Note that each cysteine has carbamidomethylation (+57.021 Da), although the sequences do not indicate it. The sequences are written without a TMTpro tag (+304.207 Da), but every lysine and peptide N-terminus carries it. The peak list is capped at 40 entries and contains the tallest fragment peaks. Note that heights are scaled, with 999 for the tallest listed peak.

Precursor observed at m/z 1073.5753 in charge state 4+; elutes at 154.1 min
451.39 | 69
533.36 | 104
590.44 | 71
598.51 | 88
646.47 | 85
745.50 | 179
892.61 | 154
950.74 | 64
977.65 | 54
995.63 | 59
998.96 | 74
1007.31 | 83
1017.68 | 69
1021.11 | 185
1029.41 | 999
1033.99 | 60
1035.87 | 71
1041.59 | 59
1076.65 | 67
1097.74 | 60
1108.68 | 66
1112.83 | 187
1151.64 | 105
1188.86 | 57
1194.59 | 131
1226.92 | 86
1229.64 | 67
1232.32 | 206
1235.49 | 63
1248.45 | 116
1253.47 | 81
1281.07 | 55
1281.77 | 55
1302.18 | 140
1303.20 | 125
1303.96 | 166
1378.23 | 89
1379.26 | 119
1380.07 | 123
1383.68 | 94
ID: AVN(deam)GAENDPFVRPNLPQLLTLAEYHEQEEIFK (likely); alternatively AVNGAEN(deam)DPFVRPNLPQLLTLAEYHEQEEIFK (unlikely)
The peaks do not settle the modification site.
Measured neutral mass: 4290.272 Da
Marked peaks, taking the likeliest candidate:
451.39 | 69 (y1)
533.36 | 104 (n/a)
590.44 | 71 (b3)
598.51 | 88 (y2)
646.47 | 85 (n/a)
745.50 | 179 (n/a)
892.61 | 154 (n/a)
950.74 | 64 (b15++)
977.65 | 54 (n/a)
995.63 | 59 (n/a)
998.96 | 74 (n/a)
1007.31 | 83 (n/a)
1017.68 | 69 (n/a)
1021.11 | 185 (n/a)
1029.41 | 999 (n/a)
1033.99 | 60 (n/a)
1035.87 | 71 (n/a)
1041.59 | 59 (n/a)
1076.65 | 67 (b8)
1097.74 | 60 (y6)
1108.68 | 66 (n/a)
1112.83 | 187 (n/a)
1151.64 | 105 (b28+++)
1188.86 | 57 (n/a)
1194.59 | 131 (b29+++)
1226.92 | 86 (b20++ or y7)
1229.64 | 67 (n/a)
1232.32 | 206 (b30+++)
1235.49 | 63 (n/a)
1248.45 | 116 (n/a)
1253.47 | 81 (y18++)
1281.07 | 55 (n/a)
1281.77 | 55 (n/a)
1302.18 | 140 (n/a)
1303.20 | 125 (n/a)
1303.96 | 166 (n/a)
1378.23 | 89 (n/a)
1379.26 | 119 (n/a)
1380.07 | 123 (n/a)
1383.68 | 94 (b23++)

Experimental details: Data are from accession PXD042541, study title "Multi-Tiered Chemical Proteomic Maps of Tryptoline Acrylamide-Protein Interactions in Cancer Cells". The sample was prepared from Homo sapiens. Experimental condition: strain: Ramos; material: cells. Protease used: trypsin. Fragmentation mode: CID. Fragment masses are of low resolution, good to about 0.5 m/z.